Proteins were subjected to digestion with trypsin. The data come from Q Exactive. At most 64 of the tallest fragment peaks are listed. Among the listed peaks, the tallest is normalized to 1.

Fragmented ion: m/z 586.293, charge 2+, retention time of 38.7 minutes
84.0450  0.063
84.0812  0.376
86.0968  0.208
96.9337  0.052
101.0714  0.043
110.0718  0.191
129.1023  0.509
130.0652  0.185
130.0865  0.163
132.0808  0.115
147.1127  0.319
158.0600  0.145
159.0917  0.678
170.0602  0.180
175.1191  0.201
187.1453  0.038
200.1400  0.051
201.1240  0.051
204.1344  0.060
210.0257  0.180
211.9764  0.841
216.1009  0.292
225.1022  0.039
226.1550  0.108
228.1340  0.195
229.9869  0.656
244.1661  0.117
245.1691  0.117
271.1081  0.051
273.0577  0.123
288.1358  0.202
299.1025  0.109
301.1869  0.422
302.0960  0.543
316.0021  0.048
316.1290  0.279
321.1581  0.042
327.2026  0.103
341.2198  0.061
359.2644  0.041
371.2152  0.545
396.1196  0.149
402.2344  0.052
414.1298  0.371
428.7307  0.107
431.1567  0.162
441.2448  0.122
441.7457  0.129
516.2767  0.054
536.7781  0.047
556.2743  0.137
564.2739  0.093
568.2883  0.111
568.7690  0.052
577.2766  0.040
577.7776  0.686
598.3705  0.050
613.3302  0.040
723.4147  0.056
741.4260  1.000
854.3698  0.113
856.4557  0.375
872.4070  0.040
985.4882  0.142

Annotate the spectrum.
- y1, 147.11
- y2, 204.13
- y3, 301.19
- y4, 402.23
- y5, 516.28
- y7, 741.43
- y7^2, 371.22
- y8, 856.46
- y8^2, 428.73
- y9, 985.49
- b2, 316.13
- b3, 431.16
- y1-H2O, 129.10
- y1-NH3, 130.09
- y7-H2O, 723.41
- b7-NH3, 854.37
- a2, 288.14
- prec-NH3^2, 577.78
- PK internal, 226.16
- PKNT internal, 441.24
- imm(E-H2O), 84.05
- imm(K-NH3), 84.08
- imm(W), 159.09

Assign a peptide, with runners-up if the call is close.
WEDPKNTPGK (near certain)

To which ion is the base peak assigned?
The peak at m/z 741.4260 is the ion y7, which here means the last 7 residues (PKNTPGK), charge 1+.

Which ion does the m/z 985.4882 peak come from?
What appears at m/z 985.4882 is y9, namely the last 9 residues (EDPKNTPGK), charge 1+.

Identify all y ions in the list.
y1, y2, y3, y4, y5, y7, y8 and y9.

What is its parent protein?
RE03785p (Ugt37D1, Q8SZD9), residues 346 to 355.